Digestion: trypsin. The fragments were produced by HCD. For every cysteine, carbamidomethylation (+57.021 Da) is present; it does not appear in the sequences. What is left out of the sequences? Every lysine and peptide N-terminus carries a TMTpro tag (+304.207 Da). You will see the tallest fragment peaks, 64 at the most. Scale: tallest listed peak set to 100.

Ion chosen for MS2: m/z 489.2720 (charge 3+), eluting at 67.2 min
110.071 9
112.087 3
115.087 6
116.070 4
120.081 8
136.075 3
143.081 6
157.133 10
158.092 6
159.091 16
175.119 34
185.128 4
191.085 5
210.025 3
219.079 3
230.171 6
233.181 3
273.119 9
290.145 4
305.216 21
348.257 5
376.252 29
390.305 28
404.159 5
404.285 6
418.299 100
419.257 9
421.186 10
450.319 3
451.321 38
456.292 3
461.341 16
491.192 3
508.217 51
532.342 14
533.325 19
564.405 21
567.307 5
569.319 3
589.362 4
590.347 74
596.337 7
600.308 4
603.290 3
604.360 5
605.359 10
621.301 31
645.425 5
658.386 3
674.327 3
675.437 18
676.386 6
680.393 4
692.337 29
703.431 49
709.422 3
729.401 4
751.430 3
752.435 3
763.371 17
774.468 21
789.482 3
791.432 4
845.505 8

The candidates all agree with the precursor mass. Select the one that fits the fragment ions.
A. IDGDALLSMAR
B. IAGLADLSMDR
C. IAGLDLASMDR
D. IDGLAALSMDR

Choice D (IDGLAALSMDR). How many b and y ions match? 4 for A, 7 for B, 7 for C and 13 for D.

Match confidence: near certain
Annotated peaks:
- immonium R-NH3, 112.087
- internal AA-CO, 115.087
- internal AA, 143.081
- internal LA-CO, 157.133
- y1-NH3, 158.092
- y1, 175.119
- internal LA, 185.128
- internal SM-CO, 191.085
- internal SM, 219.079
- y2-NH3, 273.119
- y2, 290.145
- whole tag, 305.216
- a1, 390.305
- y3-NH3, 404.159
- b1, 418.299
- y3, 421.186
- y4-NH3, 491.192
- y4, 508.217
- b2, 533.325
- b3, 590.347
- y5-H2O, 603.290
- y5, 621.301
- y6-H2O, 674.327
- a4, 675.437
- y6, 692.337
- b4, 703.431
- y7, 763.371
- b5, 774.468
- b6, 845.505